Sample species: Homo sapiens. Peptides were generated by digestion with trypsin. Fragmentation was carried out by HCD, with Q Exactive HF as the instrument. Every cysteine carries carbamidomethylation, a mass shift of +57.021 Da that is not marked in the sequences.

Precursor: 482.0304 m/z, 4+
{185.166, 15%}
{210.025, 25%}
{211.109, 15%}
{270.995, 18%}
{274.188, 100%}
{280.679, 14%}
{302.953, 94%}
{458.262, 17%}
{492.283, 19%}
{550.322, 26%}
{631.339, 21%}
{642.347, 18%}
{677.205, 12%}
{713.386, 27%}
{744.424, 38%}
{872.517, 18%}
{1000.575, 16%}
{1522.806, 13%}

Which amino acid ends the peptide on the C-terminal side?
Arginine, i.e. R.

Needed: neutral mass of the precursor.
The expression (m/z − 1.00728) × 4 evaluates to 1924.092 Da.

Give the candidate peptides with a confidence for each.
TKIDPSALVQKLELDVR
Match confidence: 99%

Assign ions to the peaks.
y(2) (274.188), b(4) (458.262), y(8)-NH3²⁺ (492.283), y(9)²⁺ (550.322), y(5) (631.339), b(6) (642.347), b(7) (713.386), y(6) (744.424), y(7) (872.517), y(8) (1000.575)